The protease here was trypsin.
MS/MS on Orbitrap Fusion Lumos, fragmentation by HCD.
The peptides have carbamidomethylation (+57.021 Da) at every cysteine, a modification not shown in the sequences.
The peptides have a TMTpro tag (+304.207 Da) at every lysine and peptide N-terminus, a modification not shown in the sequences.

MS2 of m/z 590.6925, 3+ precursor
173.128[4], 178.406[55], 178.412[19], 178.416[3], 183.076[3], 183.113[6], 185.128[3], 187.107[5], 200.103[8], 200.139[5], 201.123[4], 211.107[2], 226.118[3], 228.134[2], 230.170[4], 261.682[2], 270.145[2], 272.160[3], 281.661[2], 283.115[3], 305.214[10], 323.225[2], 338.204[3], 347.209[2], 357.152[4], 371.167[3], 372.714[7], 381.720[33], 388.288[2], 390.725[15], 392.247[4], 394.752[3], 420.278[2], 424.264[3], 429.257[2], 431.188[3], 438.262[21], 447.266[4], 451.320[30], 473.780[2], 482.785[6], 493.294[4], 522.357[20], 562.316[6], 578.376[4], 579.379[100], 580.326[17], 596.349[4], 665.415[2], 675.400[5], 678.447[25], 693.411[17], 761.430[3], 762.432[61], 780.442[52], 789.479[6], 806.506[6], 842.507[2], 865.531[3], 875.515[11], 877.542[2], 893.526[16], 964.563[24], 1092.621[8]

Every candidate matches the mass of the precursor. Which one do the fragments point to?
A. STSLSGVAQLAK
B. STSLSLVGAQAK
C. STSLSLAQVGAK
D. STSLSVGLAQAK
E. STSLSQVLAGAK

Choice C (STSLSLAQVGAK). Matches among the b and y ions: 8 for A, 10 for B, 15 for C, 8 for D and 9 for E.

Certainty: confident
Peaks accounted for: int SL-CO at 173.128 | int SL-H2O at 183.113 | int LA at 185.128 | int AQ at 200.103 | int QV-CO at 200.139 | int SL at 201.123 | int QV at 228.134 | y2(2+) at 261.682 | int SLA at 272.160 | whole tag at 305.214 | b1 at 392.247 | y1 at 451.320 | b2 at 493.294 | y2 at 522.357 | b3-H2O at 562.316 | y3 at 579.379 | b3 at 580.326 | a4 at 665.415 | b4-H2O at 675.400 | y4 at 678.447 | b4 at 693.411 | b5-H2O at 762.432 | b5 at 780.442 | y5-NH3 at 789.479 | y5 at 806.506 | a6 at 865.531 | b6-H2O at 875.515 | y6 at 877.542 | b6 at 893.526 | b7 at 964.563 | b8 at 1092.621